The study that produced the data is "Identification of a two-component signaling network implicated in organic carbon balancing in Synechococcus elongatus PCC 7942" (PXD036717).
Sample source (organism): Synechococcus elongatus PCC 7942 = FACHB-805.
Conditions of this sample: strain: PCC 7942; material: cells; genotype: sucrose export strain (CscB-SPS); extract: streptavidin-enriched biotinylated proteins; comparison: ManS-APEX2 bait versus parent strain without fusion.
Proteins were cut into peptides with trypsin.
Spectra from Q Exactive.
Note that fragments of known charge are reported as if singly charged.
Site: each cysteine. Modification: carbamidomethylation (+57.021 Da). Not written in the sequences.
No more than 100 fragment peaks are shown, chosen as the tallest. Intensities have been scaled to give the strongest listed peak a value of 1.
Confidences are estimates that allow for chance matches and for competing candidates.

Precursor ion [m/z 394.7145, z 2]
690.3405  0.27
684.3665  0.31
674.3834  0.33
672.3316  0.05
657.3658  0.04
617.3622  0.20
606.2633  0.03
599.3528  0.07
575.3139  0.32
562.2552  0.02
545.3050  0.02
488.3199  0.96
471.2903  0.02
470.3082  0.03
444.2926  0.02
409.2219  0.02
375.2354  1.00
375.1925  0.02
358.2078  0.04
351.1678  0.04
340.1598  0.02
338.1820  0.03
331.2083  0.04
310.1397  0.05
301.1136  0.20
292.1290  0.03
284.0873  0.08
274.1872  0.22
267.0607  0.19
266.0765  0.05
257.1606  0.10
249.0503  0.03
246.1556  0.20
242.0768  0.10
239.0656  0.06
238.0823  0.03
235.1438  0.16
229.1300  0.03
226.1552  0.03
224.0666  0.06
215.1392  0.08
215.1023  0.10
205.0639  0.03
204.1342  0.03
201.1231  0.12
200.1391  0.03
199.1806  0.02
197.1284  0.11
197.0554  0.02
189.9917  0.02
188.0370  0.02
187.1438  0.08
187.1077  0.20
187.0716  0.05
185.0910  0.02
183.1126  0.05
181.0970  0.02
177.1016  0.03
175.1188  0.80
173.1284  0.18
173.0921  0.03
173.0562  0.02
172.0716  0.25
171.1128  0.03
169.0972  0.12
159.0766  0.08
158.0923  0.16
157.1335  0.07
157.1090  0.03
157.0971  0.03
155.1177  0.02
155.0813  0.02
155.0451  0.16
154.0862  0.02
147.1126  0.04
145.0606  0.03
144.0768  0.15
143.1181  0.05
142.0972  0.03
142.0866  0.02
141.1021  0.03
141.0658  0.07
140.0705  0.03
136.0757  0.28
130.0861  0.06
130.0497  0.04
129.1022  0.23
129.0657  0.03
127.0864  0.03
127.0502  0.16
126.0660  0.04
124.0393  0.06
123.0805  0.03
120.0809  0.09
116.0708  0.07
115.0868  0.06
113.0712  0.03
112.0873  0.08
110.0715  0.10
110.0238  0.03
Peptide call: NGEITVR (90%)
Modifications: none
Theoretical neutral mass: 787.4188 Da
Share of listed intensity explained: 54%
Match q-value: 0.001
Species: Synechococcus sp.
Measured neutral mass: 787.414 Da
Residues the ladder does not order: none
Fragment assignments:
* 112.0873 = imm(R-NH3)
* 144.0768 = a2
* 155.0451 = b2-NH3
* 157.1090 = y1-H2O
* 158.0923 = y1-NH3
* 159.0766 = GE-CO internal
* 172.0716 = b2
* 173.1284 = TV-CO internal
* 175.1188 = y1
* 183.1126 = TV-H2O internal
* 187.0716 = GE internal
* 187.1438 = IT-CO internal
* 197.1284 = IT-H2O internal
* 201.1231 = TV internal
* 215.1392 = IT internal
* 257.1606 = y2-NH3
* 274.1872 = y2
* 284.0873 = b3-NH3
* 301.1136 = b3
* 358.2078 = y3-NH3
* 375.2354 = y3
* 470.3082 = y4-H2O
* 471.2903 = y4-NH3
* 488.3199 = y4
* 599.3528 = y5-H2O
* 617.3622 = y5
* 674.3834 = y6